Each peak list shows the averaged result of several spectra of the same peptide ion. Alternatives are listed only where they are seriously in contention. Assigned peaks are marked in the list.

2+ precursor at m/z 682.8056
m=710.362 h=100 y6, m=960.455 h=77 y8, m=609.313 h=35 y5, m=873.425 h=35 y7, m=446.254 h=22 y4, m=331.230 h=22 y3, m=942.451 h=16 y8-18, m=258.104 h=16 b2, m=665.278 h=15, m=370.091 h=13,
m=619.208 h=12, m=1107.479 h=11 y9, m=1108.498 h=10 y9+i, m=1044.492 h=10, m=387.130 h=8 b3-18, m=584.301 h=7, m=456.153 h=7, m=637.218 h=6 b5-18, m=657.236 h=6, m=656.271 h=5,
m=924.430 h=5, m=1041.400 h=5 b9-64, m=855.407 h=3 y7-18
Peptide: EQM(ox)SYTYDALK - firm
Mods: oxidation on M3 | Intensity explained: 82% | Bonds covered: 7 of 10 | Residues the ladder does not order: E1-Q2, A9-K11

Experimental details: The biological source of the sample is Zea mays. Fragment ions were generated by CID.